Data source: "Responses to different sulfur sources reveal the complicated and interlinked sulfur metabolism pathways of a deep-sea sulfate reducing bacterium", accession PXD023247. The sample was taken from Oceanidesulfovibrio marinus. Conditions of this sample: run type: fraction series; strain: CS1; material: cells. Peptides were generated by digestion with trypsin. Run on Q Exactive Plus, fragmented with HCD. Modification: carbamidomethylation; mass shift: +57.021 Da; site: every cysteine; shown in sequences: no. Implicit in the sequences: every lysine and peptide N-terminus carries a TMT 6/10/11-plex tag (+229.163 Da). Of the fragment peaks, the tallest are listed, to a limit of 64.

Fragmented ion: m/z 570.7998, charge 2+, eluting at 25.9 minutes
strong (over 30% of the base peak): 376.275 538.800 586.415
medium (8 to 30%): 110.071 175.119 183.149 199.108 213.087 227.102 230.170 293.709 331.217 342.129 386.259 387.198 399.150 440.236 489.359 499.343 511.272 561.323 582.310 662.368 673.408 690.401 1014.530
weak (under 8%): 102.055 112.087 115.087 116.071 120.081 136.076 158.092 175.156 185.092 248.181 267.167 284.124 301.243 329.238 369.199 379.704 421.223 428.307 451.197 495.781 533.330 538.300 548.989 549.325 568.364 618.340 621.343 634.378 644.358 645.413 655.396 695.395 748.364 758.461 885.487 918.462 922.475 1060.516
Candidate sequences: {"VVFDM[+15.9949]ER": 0.90}
Elemental formula: C47[13C]4H82N11[15N]O15S; Calculated monoisotopic mass: 1139.5848 Da; Precursor error: +0.2 ppm; Bond coverage: 4 of 6; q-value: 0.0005; Species: Oceanidesulfovibrio marinus; Observed mass: 1139.585 Da; Stretches of unproven order: F3-D4, M5-E6
What each peak is:
102.055,E immonium
112.087,R-NH3 immonium
120.081,F immonium
158.092,y1-NH3+
175.119,y1+
230.170,whole tag
301.243,a1+
329.238,b1+
387.198,y3-CH4SO+
428.307,b2+
451.197,y3+
538.800,p-CH4SO++
690.401,b4+
748.364,y6-CH4SO+